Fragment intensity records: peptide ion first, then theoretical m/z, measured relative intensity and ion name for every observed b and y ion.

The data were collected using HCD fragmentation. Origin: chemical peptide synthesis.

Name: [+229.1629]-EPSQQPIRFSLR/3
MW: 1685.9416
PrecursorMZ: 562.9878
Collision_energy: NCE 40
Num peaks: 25
175.1190 999 y1
288.2030 60 y2
339.7059 20 y5 2+
359.2128 949 b1
375.2350 110 y3
444.7743 80 y7 2+
456.2656 130 b2
508.8036 30 y8 2+
522.3035 270 y4
543.2976 539 b3
572.8329 30 y9 2+
583.3300 90 b8 2+
616.3489 100 y10 2+
656.8642 180 b9 2+
664.8753 819 y11 2+
671.3562 440 b4
700.3802 130 b10 2+
756.9222 80 b11 2+
799.4147 210 b5
888.5414 60 y7
1009.5516 20 b7
1016.6000 10 y8
1144.6586 10 y9
1312.7211 50 b9
1328.7433 60 y11

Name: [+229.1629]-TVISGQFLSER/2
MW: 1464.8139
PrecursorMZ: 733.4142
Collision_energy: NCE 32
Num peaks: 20
175.1190 959 y1
304.1616 80 y2
331.2179 929 b1
391.1936 130 y3
430.2863 959 b2
504.2776 110 y4
543.3704 819 b3
630.4024 380 b4
651.3461 130 y5
687.4238 180 b5
779.4046 70 y6
815.4824 999 b6
836.4261 340 y7
923.4581 889 y8
962.5508 659 b7
1036.5422 849 y9
1075.6349 380 b8
1135.6106 779 y10
1162.6670 140 b9
1291.7096 370 b10

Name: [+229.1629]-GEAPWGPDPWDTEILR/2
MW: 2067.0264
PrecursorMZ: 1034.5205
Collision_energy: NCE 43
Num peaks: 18
175.1190 390 y1
287.1917 210 b1
288.2030 80 y2
401.2871 180 y3
416.2343 999 b2
487.2714 569 b3
530.3297 40 y4
584.3242 150 b4
631.3774 589 y5
746.4043 60 y6
770.4034 120 b5
827.4249 150 b6
932.4836 20 y7
1029.5364 849 y8
1039.5046 170 b8
1241.6161 10 y10
1298.6376 30 y11
1581.7697 10 y13

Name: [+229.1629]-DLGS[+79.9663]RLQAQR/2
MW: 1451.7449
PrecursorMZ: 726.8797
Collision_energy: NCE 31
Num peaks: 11
175.1190 989 y1
303.1775 110 y2
345.1971 999 b1
374.2146 210 y3
386.2328 40 y6 2+
458.2812 190 b2
502.2732 170 y4
515.3027 340 b3
615.3573 290 y5
771.4584 60 y6
1108.5623 110 y9

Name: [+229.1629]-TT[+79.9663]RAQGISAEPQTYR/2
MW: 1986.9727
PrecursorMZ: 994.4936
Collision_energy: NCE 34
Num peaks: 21
175.1190 300 y1
331.2179 50 b1
338.1823 60 y2
439.2299 40 y3
512.2319 40 b2
662.8266 20 b10 2+
664.3413 999 y5
668.3330 50 b3
738.8813 549 y13 2+
775.3823 20 b12 2+
793.3839 40 y6
864.4210 40 y7
867.4287 170 b5
907.4378 30 b14 2+
951.4531 90 y8
1037.5342 30 b7
1064.5371 20 y9
1121.5586 60 y10
1249.6172 40 y11
1320.6543 60 y12
1324.6460 80 b10

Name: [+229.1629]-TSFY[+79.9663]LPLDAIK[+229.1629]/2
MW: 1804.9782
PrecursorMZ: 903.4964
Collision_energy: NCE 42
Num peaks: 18
331.2179 460 b1
376.2757 999 y1
418.2499 470 b2
489.3598 270 y2
560.3969 809 y3
565.3184 609 b3
675.4238 210 y4
788.5079 50 y5
808.3480 539 b4
885.5607 500 y6
921.4321 270 b5
998.6448 70 y7
1018.4848 20 b6
1131.5688 20 b7
1241.6744 20 y8
1246.5958 100 b8
1317.6329 20 b9
1388.7428 20 y9

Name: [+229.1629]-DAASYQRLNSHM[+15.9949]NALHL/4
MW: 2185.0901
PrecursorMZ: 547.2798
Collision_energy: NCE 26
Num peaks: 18
132.1019 166 y1
269.1608 389 y2
357.6838 166 y6 2+
426.2133 111 y7 2+
469.7293 55 y8 2+
491.5863 278 b11 3+
540.5981 444 b12 3+
567.3250 278 y5
578.6124 111 b13 3+
602.2914 943 b14 3+
624.8303 111 b9 2+
639.9861 999 b15 3+
668.3464 389 b10 2+
685.6724 611 b16 3+
714.3604 222 y6
736.8758 166 b11 2+
737.3668 111 b5
959.4756 55 b15 2+

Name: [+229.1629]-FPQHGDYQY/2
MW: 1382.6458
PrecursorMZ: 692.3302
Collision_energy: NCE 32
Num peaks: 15
182.0812 20 y1
370.2081 120 b4 2+
377.2386 190 b1
398.7188 120 b5 2+
456.2323 999 b6 2+
474.2914 30 b2
537.7639 240 b7 2+
601.7932 200 b8 2+
602.3500 380 b3
739.4089 120 b4
782.3104 40 y6
796.4304 30 b5
911.4573 120 b6
1007.4218 20 y8
1074.5206 40 b7

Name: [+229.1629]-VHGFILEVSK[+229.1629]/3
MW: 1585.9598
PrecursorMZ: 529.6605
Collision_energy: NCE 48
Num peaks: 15
232.1575 10 y2 2+
233.6524 999 b2 2+
262.1631 819 b3 2+
329.2386 420 b1
335.6974 300 b4 2+
376.2757 250 y1
392.2394 40 b5 2+
463.3078 480 y2
466.2975 190 b2
523.3190 549 b3
562.3762 180 y3
670.3874 290 b4
691.4188 100 y4
783.4715 40 b5
804.5028 40 y5

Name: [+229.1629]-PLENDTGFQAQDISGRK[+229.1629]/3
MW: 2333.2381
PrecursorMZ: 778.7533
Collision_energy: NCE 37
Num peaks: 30
295.2028 20 y3 2+
327.2230 39 b1
338.7188 78 y4 2+
376.2757 294 y1
395.2608 999 y5 2+
440.3070 215 b2
452.7743 39 y6 2+
516.8036 59 y7 2+
552.3221 98 y8 2+
569.3496 255 b3
589.3983 59 y3
616.3514 98 y9 2+
676.4304 118 y4
683.3926 118 b4
689.8857 59 y10 2+
718.3964 137 y11 2+
768.9202 588 y12 2+
789.5144 196 y5
798.4195 490 b5
826.4337 78 y13 2+
883.4551 176 y14 2+
899.4672 98 b6
904.5413 98 y6
947.9764 98 y15 2+
956.4886 333 b7
979.9921 20 b16 2+
1004.5185 59 y16 2+
1032.6000 98 y7
1435.7855 39 y11
1545.7383 59 b12

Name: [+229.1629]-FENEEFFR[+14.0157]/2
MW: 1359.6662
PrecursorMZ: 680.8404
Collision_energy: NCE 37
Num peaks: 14
189.1346 999 y1
336.2030 80 y2
377.2386 340 b1
483.2714 290 y3
506.2812 280 b2
612.3140 200 y4
620.3242 240 b3
741.3566 70 y5
749.3668 420 b4
855.3995 190 y6
878.4093 779 b5
984.4421 180 y7
1025.4778 350 b6
1172.5461 110 b7

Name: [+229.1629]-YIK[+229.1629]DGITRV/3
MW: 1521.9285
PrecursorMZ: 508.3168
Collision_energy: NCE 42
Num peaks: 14
118.0863 57 y1
274.1874 57 y2
375.2350 57 y3
393.2336 428 b1
432.2914 171 b3 2+
489.8049 999 b4 2+
506.3176 171 b2
509.3163 57 y7 2+
518.3156 970 b5 2+
545.3406 970 y5
565.8584 114 y8 2+
574.8576 342 b6 2+
625.3815 314 b7 2+
660.3675 86 y6